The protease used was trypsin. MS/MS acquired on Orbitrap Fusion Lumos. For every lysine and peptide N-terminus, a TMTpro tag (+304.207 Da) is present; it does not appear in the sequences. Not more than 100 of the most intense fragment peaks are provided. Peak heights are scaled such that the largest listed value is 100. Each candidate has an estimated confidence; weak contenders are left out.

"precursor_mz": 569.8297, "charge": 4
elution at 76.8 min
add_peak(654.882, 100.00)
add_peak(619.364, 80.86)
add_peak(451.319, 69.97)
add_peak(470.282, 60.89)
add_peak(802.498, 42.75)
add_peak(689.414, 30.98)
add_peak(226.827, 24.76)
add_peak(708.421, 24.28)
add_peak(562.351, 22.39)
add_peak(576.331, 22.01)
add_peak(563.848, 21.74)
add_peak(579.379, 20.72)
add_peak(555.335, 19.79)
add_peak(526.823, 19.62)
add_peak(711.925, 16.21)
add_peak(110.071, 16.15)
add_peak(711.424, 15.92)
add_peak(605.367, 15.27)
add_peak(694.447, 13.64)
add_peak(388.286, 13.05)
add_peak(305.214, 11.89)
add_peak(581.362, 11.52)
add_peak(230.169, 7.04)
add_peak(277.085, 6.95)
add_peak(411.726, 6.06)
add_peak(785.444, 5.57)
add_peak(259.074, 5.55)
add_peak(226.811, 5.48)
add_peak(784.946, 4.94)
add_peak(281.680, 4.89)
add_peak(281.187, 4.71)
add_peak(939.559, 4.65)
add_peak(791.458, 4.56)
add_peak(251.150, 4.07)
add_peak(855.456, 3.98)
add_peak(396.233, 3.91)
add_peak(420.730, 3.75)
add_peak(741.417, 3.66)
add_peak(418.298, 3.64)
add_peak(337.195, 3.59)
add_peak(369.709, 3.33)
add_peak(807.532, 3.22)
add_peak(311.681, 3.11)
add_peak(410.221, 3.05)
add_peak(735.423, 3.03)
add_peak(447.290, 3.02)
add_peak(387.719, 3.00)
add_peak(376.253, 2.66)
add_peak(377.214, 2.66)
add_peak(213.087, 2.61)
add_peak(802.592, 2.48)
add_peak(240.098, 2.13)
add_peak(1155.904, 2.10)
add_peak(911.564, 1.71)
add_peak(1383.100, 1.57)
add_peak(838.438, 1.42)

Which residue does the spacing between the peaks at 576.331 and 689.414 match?
The separation is 113.083, consistent with leucine or isoleucine (L/I) at residue mass 113.084.

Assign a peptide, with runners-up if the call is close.
  AAEIIHIGQAIM(+15.99)EQK (very strong)

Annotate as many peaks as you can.
H immonium	110.07
internal-IH	251.15
internal-M(+15.99)E-H2O	259.07
internal-M(+15.99)E	277.09
y2-NH3 2+	281.68
intact tag	305.21
b1	376.25
b2	447.29
y1	451.32
b6 2+	470.28
b7 2+	526.82
b8 2+	555.34
y2-NH3	562.35
b3	576.33
y2	579.38
b9 2+	619.36
b10 2+	654.88
b4	689.41
y3	708.42
b11 2+	711.42
b11 2+ 13C	711.93
b12 2+	784.95
y11-H2O 2+	785.44
y4-CH4SO	791.46
b5	802.50
y4	855.46
a6	911.56
b6	939.56

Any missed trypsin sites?
The peptide contains none.

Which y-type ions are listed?
y1, y2, y3 and y4.